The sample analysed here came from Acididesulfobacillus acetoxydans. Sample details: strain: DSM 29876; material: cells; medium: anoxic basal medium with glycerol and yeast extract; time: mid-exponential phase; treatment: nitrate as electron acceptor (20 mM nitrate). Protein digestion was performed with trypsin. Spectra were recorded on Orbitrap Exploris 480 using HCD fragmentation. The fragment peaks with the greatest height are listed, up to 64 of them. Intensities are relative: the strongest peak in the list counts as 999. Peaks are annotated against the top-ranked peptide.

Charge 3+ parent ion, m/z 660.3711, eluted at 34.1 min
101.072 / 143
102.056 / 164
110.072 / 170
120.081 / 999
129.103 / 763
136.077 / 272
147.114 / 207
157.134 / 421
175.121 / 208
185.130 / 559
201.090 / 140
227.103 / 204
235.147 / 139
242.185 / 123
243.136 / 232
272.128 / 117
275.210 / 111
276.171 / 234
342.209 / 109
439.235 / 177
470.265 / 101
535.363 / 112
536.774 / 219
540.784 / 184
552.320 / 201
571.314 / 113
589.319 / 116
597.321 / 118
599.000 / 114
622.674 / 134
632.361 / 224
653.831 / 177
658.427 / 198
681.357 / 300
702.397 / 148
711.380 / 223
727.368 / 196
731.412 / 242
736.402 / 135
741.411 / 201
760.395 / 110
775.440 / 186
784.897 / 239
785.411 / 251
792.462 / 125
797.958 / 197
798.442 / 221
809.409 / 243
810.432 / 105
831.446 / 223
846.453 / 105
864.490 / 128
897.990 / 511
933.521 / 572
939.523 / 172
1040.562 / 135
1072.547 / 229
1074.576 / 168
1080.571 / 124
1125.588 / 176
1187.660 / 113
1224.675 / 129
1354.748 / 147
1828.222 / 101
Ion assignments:
y(1) +K: 147.114
y(2) +K: 275.210
y(4) +LF: 535.363
y(6) +QE: 792.462
y(7) +F: 939.523
y(7)^2+: 470.265
y(9) +DA: 1125.588
y(10) +V: 1224.675
y(12)^2+ +KE: 741.411
y(13)^2+ +L: 797.958
y(15)^2+ +AE: 897.990
y(15)^3+: 599.000
y(16)^2+ +A: 933.521
y(16)^3+: 622.674
b(2) +IA: 185.130
b(10): 1040.562
b(11) +F: 1187.660
y(1)-H2O: 129.103
y(6)-NH3: 775.440
a(2): 157.134
AAE internal: 272.128
Imm-Q: 101.072
Imm-E: 102.056
Imm-F: 120.081
Rank 1: IAAELKEVDAFQELFKK (firm)
Formula: C92H147N21O27
Share of listed intensity explained: 47%
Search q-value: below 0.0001
Protein match: Uncharacterized protein (DEACI_0770, A0A8S0XBU8)
Position in protein: 41-57
Precursor neutral mass: 1978.091 Da
Stretches of unproven order: A3-E4, K6-E7, D9-A10, Q12-E13, L14-F15
Looks chimeric with: TRSPFLEKYADLFPEDPMKEVK (4+), giving b(6) 702.397, y(6) 731.412, b(7) 831.446, y(9) 1072.547